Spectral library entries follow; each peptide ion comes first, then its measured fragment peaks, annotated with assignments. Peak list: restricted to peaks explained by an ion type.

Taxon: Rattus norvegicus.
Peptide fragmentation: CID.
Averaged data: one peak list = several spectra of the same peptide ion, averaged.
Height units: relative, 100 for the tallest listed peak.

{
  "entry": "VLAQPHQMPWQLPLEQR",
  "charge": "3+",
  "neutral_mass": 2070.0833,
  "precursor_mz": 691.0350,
  "mz_array": [185.167,213.167,303.167,412.200,432.233,625.333,642.367,658.833,715.400,755.433,774.433,830.433,883.500,905.467,929.967,1069.600,1166.633,1188.600,1297.700,1429.733],
  "intensity_array": [24,19,20,14,8,14,100,25,22,34,12,24,24,25,28,9,27,18,14,13],
  "assignment": ["a2","b2","y2","internal-PWQ","y3","y5-17","y5","b11^2+","b12^2+","y6","b7","y13^2+","y7","b8","y15^2+","y8","y9","b10","y10","b12"]
}
Confidence: 99%

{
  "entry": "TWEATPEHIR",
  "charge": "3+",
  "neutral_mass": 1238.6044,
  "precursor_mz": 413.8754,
  "mz_array": [70.067,260.133,261.133,288.133,376.700,425.267,467.733,476.733,554.300,651.367],
  "intensity_array": [87,100,29,55,25,54,54,24,21,83],
  "assignment": ["Imm-P","a2","a2 M+1","b2","y6^2+","y3","y8-18^2+","y8^2+","y4","y5"]
}
Confidence: 99%